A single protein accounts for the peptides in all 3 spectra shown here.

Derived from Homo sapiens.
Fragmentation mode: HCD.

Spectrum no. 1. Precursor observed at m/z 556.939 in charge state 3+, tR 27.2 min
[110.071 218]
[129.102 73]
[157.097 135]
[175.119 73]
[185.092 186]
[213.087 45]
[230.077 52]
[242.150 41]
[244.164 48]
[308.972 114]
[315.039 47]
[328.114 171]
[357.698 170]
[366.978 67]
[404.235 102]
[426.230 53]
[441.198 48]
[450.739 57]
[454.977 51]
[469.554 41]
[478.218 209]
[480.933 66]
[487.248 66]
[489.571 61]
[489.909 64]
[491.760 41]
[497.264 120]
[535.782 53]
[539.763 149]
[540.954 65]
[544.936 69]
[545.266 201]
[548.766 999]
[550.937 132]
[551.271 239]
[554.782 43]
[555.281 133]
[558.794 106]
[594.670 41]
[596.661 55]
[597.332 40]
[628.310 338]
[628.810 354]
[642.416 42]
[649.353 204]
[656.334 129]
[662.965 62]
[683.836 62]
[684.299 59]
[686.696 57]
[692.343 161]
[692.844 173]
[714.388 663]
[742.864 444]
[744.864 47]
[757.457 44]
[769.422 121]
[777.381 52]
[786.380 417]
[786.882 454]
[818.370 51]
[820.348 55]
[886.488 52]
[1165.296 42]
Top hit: PSTQFDAAHPTNVQR
Certainty: 0.99
Lower-ranked matches: nothing close
What each peak is: y6 (714.39), y14^2 M+1 (786.88), y13^2 (742.86), y14^2 (786.38), y11^2 M+1 (628.81), y11^2 (628.31), precursor-NH3^3 (551.27), Imm-H (110.07), b9^2 (478.22), b2 (185.09), y12^2 M+1 (692.84), y6^2 (357.70), y12^2 (692.34), a2 (157.10), precursor-H2O^3 (550.94), y9^2 (497.26), y1 (175.12), y7^2 (426.23), y14-H2O^2 (777.38), b8 (818.37), y10^2 (554.78)

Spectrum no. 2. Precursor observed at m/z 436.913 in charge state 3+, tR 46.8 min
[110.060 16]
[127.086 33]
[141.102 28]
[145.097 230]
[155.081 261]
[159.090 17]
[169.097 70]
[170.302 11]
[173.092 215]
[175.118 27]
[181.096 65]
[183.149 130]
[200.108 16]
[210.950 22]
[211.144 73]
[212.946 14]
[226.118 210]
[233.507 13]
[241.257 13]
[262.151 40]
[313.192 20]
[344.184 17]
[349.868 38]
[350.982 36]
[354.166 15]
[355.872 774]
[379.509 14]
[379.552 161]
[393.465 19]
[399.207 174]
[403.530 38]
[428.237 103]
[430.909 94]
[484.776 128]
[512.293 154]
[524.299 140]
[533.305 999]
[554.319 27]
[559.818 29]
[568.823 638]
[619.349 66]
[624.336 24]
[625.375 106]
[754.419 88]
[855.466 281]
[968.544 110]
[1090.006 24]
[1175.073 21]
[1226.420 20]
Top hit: ATAPLTELLHSR
Certainty: 0.99
Lower-ranked matches: nothing close
What each peak is: y9^2 (533.31), y9^3 (355.87), y10^2 (568.82), y7 (855.47), b2-H2O (155.08), a2 (145.10), b2 (173.09), b3-H2O (226.12), y3 (399.21), y10^3 (379.55), y4 (512.29), b10^2 (524.30), internal PL-CO (183.15), y8^2 (484.78), y8 (968.54), y5 (625.38), y7^2 (428.24), precursor-H2O^3 (430.91), y6 (754.42), internal PL (211.14), internal AP (169.10), y11^2 (619.35), y2 (262.15), y10-H2O^2 (559.82), internal AP-CO (141.10), y1 (175.12), internal PLTEL (554.32), y5^2 (313.19), y3^2 (200.11)

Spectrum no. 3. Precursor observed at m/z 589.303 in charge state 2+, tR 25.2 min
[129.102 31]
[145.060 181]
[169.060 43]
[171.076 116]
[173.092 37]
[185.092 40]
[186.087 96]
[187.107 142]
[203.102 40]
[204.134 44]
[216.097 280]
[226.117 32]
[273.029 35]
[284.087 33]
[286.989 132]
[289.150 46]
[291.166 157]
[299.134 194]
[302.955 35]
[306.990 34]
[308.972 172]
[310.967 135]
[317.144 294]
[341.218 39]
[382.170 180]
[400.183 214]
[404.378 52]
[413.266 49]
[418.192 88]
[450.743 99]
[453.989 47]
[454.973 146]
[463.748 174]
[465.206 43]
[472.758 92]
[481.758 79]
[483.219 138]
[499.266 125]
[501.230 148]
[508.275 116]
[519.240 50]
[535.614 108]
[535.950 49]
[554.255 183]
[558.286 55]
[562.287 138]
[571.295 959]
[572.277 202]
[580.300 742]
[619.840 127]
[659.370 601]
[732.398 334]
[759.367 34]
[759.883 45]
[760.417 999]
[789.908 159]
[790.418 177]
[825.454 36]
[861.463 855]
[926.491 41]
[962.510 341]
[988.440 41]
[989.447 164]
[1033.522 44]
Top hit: SGATTTAPSLSGK
Certainty: 0.98
Lower-ranked matches: nothing close
What each peak is: y8 (760.42), y9 (861.46), precursor-H2O^2 (580.30), y7 (659.37), y10 (962.51), b4 (317.14), b3 (216.10), b5-H2O (400.18), b4-H2O (299.13), b2 (145.06), y3 (291.17), b6-H2O (501.23), y2-NH3 (187.11), y11-H2O^2 (508.28), y10-H2O^2 (472.76), b5 (418.19), y10^2 (481.76), b6 (519.24), a4 (289.15), y2 (204.13), internal TT (203.10), internal PS (185.09), internal AT (173.09), y1-H2O (129.10)

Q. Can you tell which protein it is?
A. Catenin beta-1 (CTNNB1, P35222).

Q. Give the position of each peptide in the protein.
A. SGATTTAPSLSGK (37-49), PSTQFDAAHPTNVQR (110-124), ATAPLTELLHSR (636-647).

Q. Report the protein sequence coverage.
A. They cover 40 of 781 residues (5%).